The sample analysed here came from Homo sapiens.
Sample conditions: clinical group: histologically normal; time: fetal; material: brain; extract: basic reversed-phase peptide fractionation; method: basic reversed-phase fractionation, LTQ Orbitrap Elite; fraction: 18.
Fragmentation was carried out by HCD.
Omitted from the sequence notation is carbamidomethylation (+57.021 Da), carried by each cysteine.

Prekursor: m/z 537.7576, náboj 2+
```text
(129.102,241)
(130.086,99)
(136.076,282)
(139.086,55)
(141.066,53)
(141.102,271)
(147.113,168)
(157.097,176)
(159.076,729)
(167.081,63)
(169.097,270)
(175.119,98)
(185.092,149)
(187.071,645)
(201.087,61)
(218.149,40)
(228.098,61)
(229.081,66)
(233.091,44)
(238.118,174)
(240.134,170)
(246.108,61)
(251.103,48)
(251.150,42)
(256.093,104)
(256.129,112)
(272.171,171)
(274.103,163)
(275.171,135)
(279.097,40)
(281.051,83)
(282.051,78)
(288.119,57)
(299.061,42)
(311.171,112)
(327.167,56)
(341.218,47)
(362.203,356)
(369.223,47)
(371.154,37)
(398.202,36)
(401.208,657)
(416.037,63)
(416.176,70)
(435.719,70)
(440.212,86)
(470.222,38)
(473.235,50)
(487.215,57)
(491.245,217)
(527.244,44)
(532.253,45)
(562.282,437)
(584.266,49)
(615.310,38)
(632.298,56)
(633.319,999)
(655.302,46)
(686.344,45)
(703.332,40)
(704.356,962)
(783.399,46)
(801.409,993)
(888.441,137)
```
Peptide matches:
1) DASPAAAESGAK	high
Mass error: +1.6 ppm; Bond coverage: 10 of 11; Protein: Myristoylated alanine-rich C-kinase substrate (MARCKS, P29966); Location: 44-55; Species: Homo sapiens; Precursor neutral mass: 1073.501 Da
Peak labels: 633.319: y7; 801.409: y9; 704.356: y8; 159.076: a2; 401.208: y9++; 187.071: b2; 562.282: y6; 362.203: y4; 141.102: internal PA-CO; 169.097: internal PA; 129.102: y1-H2O; 491.245: y5; 157.097: internal SP-CO; 238.118: internal ASP-H2O; 240.134: internal PAA; 147.113: y1; 274.103: b3; 185.092: internal SP; 888.441: y10; 275.171: y3; 311.171: internal PAAA; 256.129: internal ASP; 256.093: b3-H2O; 130.086: y1-NH3; 440.212: internal PAAAE; 435.719: y10-H2O++; 167.081: internal SP-H2O; 246.108: a3; 201.087: internal AE; 288.119: internal AES; 327.167: internal ASPA; 473.235: y5-H2O; 584.266: b7; 783.399: y9-H2O; 686.344: y8-H2O; 527.244: internal PAAAES; 218.149: y2; 615.310: y7-H2O; 371.154: b4